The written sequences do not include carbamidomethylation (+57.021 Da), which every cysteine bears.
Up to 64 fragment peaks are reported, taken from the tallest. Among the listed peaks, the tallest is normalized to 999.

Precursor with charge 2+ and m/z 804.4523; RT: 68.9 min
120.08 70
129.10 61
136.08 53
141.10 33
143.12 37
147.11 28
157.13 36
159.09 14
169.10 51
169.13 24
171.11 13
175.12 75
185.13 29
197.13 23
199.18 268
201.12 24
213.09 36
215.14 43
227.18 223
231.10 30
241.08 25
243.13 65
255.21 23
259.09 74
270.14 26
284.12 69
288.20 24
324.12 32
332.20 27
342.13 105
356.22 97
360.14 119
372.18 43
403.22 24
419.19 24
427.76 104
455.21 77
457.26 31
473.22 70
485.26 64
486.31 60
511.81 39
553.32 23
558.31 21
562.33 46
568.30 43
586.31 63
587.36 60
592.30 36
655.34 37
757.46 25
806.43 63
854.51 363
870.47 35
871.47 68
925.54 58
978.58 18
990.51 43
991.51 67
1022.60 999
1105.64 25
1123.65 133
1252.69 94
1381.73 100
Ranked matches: none found

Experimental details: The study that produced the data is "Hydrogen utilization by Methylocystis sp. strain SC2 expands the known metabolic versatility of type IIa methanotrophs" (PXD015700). The sample analysed here came from Methylocystis hydrogenophila. Conditions of this sample: strain: SC2; material: cells. The peptides result from digestion with trypsin. Instrument of acquisition: Q Exactive.